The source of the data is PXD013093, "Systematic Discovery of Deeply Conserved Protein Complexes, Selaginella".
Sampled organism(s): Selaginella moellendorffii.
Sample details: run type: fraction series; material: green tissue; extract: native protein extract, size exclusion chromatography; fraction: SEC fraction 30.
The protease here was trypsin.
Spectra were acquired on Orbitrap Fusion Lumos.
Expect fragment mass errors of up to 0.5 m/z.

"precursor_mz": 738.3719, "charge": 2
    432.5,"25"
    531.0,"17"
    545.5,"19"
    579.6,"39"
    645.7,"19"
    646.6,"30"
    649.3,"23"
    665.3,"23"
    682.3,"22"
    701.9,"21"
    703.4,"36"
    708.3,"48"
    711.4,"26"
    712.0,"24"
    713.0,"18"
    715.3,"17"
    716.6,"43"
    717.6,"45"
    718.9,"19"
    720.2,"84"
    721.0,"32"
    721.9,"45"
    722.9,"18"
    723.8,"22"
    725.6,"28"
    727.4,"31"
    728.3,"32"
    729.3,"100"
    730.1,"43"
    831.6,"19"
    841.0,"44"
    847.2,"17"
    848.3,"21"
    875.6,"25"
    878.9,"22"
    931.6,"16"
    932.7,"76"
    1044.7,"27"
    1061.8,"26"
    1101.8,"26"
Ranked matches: {"SVEVEGSDGAIGSIR": "98%"}
PTMs: none | Mass error: +2.0 ppm | Explained intensity: 28% | Bond coverage: 7 of 14 | Neutral mass: 1474.729 Da | Cleavage: one end was not made by the enzyme
Fragment assignments: 432.5 y4+; 545.5 y5+; 875.6 y9+; 932.7 y10+; 1061.8 y11+; 645.7 y13++; 931.6 b10+; 1044.7 b11+; 1101.8 b12+; 729.3 precursor-H2O++